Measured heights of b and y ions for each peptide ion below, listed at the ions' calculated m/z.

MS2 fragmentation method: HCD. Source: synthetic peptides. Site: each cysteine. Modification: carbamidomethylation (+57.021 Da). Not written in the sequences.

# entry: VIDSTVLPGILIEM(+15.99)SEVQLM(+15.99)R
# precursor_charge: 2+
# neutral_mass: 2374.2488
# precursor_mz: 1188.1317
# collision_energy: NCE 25
(175.119, 1) = y1 | (213.160, 1) = b2 | (322.154, 1) = y2 | (328.187, 1) = b3 | (415.219, 1) = b4
(435.238, 4) = y3 | (516.266, 10) = b5 | (563.297, 7) = y4 | (615.335, 30) = b6 | (662.365, 3) = y5
(728.419, 22) = b7 | (824.426, 30) = y14^2+ | (878.440, 2) = y7 | (880.968, 19) = y15^2+ | (882.493, 1) = b9
(995.577, 6) = b10 | (1024.542, 1) = y18^2+ | (1025.475, 2) = y8 | (1108.661, 3) = b11 | (1154.518, 12) = y9
(1267.602, 9) = y10 | (1380.686, 17) = y11 | (1493.770, 1) = y12 | (1550.792, 4) = y13 | (1584.855, 2) = b15
(1647.844, 100) = y14 | (1760.928, 18) = y15 | (1859.997, 2) = y16
//

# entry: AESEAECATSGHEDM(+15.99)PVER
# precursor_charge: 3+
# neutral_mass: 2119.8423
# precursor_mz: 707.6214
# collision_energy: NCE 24
(201.087, 39) = b2 | (288.119, 14) = b3 | (417.162, 6) = b4 | (500.283, 5) = y4 | (514.727, 4) = y8^2+
(586.754, 8) = y10^2+ | (637.278, 8) = y11^2+ | (672.796, 6) = y12^2+ | (752.811, 28) = y13^2+ | (817.333, 29) = y14^2+
(852.851, 50) = y15^2+ | (917.373, 13) = y16^2+ | (960.889, 100) = y17^2+
//

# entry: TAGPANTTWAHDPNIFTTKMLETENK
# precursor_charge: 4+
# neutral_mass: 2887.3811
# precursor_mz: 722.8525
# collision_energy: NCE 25
(147.113, 8) = y1 | (173.092, 51) = b2 | (230.114, 14) = b3 | (261.156, 7) = y2 | (491.246, 6) = y4
(547.282, 3) = y9^2+ | (597.805, 4) = y10^2+ | (612.276, 5) = b12^2+ | (620.289, 4) = y5 | (639.984, 3) = y16^3+
(671.340, 8) = y11^2+ | (714.342, 17) = b8 | (719.346, 10) = b20^3+ | (725.690, 4) = y18^3+ | (733.373, 6) = y6
(759.372, 6) = y19^3+ | (793.055, 10) = y20^3+ | (831.069, 16) = y21^3+ | (833.429, 21) = y14^2+ | (854.748, 12) = y22^3+
(864.413, 10) = y7 | (887.099, 30) = y23^3+ | (890.943, 7) = y15^2+ | (900.421, 14) = b9 | (906.106, 100) = y24^3+
(929.785, 8) = y25^3+ | (959.472, 6) = y16^2+ | (971.458, 4) = b10 | (1194.604, 3) = y10
//

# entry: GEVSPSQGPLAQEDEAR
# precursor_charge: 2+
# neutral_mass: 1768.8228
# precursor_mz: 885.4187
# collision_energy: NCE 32
(175.119, 4) = y1 | (187.071, 13) = b2 | (246.156, 9) = y2 | (286.140, 16) = b3 | (373.172, 16) = b4
(375.199, 9) = y3 | (470.225, 2) = b5 | (490.226, 7) = y4 | (514.754, 4) = y9^2+ | (543.265, 3) = y10^2+
(557.257, 2) = b6 | (607.294, 6) = y11^2+ | (619.268, 11) = y5 | (650.810, 4) = y12^2+ | (685.315, 6) = b7
(699.336, 100) = y13^2+ | (742.337, 4) = b8 | (742.852, 37) = y14^2+ | (747.327, 20) = y6 | (792.387, 2) = y15^2+
(818.364, 20) = y7 | (856.908, 5) = y16^2+ | (931.448, 3) = y8 | (952.473, 1) = b10 | (1028.501, 39) = y9
(1085.522, 63) = y10 | (1213.581, 9) = y11 | (1300.613, 10) = y12 | (1397.666, 36) = y13 | (1484.698, 6) = y14
//

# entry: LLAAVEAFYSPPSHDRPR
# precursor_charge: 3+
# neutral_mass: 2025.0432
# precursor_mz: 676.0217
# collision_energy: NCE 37
(175.119, 18) = y1 | (227.175, 100) = b2 | (272.172, 40) = y2 | (298.213, 54) = b3 | (369.250, 15) = b4
(384.199, 1) = y6^2+ | (428.273, 72) = y3 | (432.725, 9) = y7^2+ | (468.318, 1) = b5 | (481.252, 60) = y8^2+
(524.768, 29) = y9^2+ | (543.300, 5) = y4 | (606.299, 25) = y10^2+ | (679.834, 33) = y11^2+ | (715.352, 67) = y12^2+
(767.391, 2) = y6 | (779.873, 55) = y13^2+ | (829.408, 35) = y14^2+ | (864.443, 12) = y7 | (864.926, 33) = y15^2+
(900.445, 96) = y16^2+ | (926.473, 3) = b17^2+ | (956.987, 13) = y17^2+ | (961.496, 25) = y8 | (1048.528, 10) = y9
(1211.592, 8) = y10 | (1358.660, 2) = y11 | (1429.697, 1) = y12
//

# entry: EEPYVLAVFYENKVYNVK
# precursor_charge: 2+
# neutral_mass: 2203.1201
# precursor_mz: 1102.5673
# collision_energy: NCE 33
(147.113, 14) = y1 | (246.181, 17) = y2 | (259.092, 47) = b2 | (356.145, 26) = b3 | (519.209, 30) = b4
(523.287, 44) = y4 | (618.277, 36) = b5 | (622.356, 36) = y5 | (731.361, 27) = b6 | (737.390, 8) = y12^2+
(750.451, 17) = y6 | (793.932, 9) = y13^2+ | (802.398, 27) = b7 | (843.467, 6) = y14^2+ | (864.494, 28) = y7
(901.467, 10) = b8 | (973.525, 15) = y16^2+ | (993.536, 33) = y8 | (1048.535, 5) = b9 | (1156.600, 55) = y9
(1211.598, 4) = b10 | (1303.668, 100) = y10 | (1402.737, 67) = y11 | (1473.774, 81) = y12 | (1586.858, 66) = y13
(1685.926, 13) = y14
//

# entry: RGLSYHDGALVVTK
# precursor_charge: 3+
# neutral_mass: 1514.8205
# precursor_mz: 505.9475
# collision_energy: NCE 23
(147.113, 29) = y1 | (248.160, 37) = y2 | (347.229, 12) = y3 | (357.688, 96) = b6^2+ | (414.246, 4) = b4
(415.201, 100) = b7^2+ | (443.712, 22) = b8^2+ | (446.297, 7) = y4 | (470.267, 34) = y9^2+ | (479.230, 46) = b9^2+
(535.773, 68) = b10^2+ | (551.798, 4) = y10^2+ | (559.381, 9) = y5 | (577.309, 58) = b5 | (585.307, 89) = b11^2+
(630.419, 5) = y6 | (634.841, 41) = b12^2+ | (680.367, 3) = y13^2+ | (685.365, 17) = b13^2+ | (687.440, 40) = y7
(802.467, 59) = y8
//

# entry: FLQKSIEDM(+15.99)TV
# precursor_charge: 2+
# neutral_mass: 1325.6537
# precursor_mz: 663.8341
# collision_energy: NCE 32
(118.086, 19) = y1 | (219.134, 100) = y2 | (261.160, 68) = b2 | (389.218, 40) = b3 | (481.253, 27) = b8^2+
(604.345, 25) = b5 | (717.429, 23) = b6 | (846.472, 34) = b7 | (938.450, 22) = y8 | (961.499, 75) = b8
(1066.509, 19) = y9 | (1108.534, 18) = b9
//

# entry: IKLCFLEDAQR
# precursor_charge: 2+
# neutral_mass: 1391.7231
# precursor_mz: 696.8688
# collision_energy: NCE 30
(175.119, 8) = y1 | (242.186, 30) = b2 | (303.178, 2) = y2 | (355.270, 16) = b3 | (374.215, 20) = y3
(489.242, 11) = y4 | (515.301, 3) = b4 | (519.737, 3) = y8^2+ | (576.279, 3) = y9^2+ | (618.284, 16) = y5
(640.327, 59) = y10^2+ | (662.369, 4) = b5 | (731.368, 22) = y6 | (775.453, 3) = b6 | (878.437, 35) = y7
(904.496, 2) = b7 | (1019.523, 4) = b8 | (1038.467, 67) = y8 | (1090.560, 1) = b9 | (1151.551, 100) = y9
(1218.619, 1) = b10 | (1279.646, 2) = y10
//